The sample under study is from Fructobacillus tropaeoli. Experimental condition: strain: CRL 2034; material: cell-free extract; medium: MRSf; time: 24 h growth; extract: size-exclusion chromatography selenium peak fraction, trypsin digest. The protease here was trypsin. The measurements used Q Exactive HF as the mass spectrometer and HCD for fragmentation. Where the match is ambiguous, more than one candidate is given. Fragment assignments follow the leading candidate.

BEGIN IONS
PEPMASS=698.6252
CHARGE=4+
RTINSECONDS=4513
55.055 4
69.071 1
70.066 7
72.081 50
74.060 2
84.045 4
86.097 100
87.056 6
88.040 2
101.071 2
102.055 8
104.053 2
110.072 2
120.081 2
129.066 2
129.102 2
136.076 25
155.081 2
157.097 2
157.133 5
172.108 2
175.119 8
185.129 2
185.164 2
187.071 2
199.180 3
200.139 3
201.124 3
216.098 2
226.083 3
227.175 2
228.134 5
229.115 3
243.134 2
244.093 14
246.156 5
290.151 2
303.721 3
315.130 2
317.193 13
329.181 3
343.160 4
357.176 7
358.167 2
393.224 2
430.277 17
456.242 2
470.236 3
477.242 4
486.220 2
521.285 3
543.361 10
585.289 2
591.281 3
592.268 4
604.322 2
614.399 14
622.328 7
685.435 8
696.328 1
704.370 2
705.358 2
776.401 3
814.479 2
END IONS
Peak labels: immonium L/I at 86.097; immonium V at 72.081; immonium Y at 136.076; y4 at 430.277; y6 at 614.399; y3 at 317.193; y5 at 543.361; y7 at 685.435; y1 at 175.119; immonium E at 102.055; immonium P at 70.066; b6 at 622.328; immonium N at 87.056; y2 at 246.156; a2 at 157.133; int(NL) at 228.134; int(VGAD) at 343.160; immonium E-H2O at 84.045; b9^2 at 470.236; int(NL-CO) at 200.139; b8 at 776.401; b5 at 521.285; int(LL-CO) at 199.180; b2 at 185.129; immonium Q at 101.071; int(NEA) at 315.130; int(LL) at 227.175; int(PG) at 155.081; y8 at 814.479; immonium D at 88.040; b4 at 393.224; immonium T at 74.060; b6-H2O at 604.322; int(LE) at 243.134; int(GA) at 129.066; immonium H at 110.072; int(VG-CO) at 129.102; int(VG) at 157.097
Peptide: AIAHQTPGYVGADLENLLNEAALLAAR
Match confidence: 0.99
Chemical formula: C123H199N35O39
Precursor error: +1.9 ppm
Share of listed intensity explained: 81%
Backbone bonds with an ion: 14 of 26
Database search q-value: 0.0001
Protein match: ATP-dependent zinc metalloprotease FtsH (ftsH, A0ABN9YVI6)
Position in protein: 385-411
Species: Fructobacillus tropaeoli
Observed mass: 2790.472 Da
Likely also present: DAGLSFNDIDEVILNGGSTR [z=3] - b2 at 187.071; b3 at 244.093; b4 at 357.176; y5 at 477.242; b6 at 591.281; y7 at 704.370